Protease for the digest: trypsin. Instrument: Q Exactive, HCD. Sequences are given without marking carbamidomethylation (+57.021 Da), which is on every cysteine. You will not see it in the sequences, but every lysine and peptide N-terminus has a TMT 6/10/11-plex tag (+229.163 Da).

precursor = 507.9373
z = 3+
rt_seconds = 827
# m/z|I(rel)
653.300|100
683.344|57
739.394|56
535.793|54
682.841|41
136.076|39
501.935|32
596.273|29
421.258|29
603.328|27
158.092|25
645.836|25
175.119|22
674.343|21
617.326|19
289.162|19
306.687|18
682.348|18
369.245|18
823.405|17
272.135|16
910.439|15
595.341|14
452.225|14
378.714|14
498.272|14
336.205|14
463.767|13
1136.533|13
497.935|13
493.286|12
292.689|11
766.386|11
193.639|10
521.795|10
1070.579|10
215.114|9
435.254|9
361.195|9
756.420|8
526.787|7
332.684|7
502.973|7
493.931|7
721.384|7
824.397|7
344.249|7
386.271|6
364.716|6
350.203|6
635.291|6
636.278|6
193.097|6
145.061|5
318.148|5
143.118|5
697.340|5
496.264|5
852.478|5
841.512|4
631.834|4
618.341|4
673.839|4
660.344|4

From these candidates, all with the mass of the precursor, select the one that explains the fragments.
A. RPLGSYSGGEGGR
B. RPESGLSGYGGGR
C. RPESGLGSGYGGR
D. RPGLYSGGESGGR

Answer C: RPESGLGSGYGGR.

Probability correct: 99%
Annotated peaks: y1 = 175.12, y3 = 289.16, y4 = 452.23, y6 = 596.27, y7 = 653.30, y8 = 766.39, y9 = 823.41, y10 = 910.44, y12 = 1136.53, b1 = 386.27, b1 2+ = 193.64, b3 2+ = 306.69, b4 2+ = 350.20, b5 = 756.42, b5 2+ = 378.71, b6 2+ = 435.25, b7 2+ = 463.77, b9 = 1070.58, b9 2+ = 535.79, b10 2+ = 617.33, b11 2+ = 645.84, b12 2+ = 674.34, y1-NH3 = 158.09, y2-NH3 = 215.11, y3-NH3 = 272.14, y7-H2O = 635.29, y7-NH3 = 636.28, y7-H2O 2+ = 318.15, b3-NH3 = 595.34, b5-NH3 = 739.39, b6-NH3 = 852.48, b8-H2O 2+ = 498.27, b9-H2O 2+ = 526.79, precursor-H2O 3+ = 501.94, int SG = 145.06, immonium Y = 136.08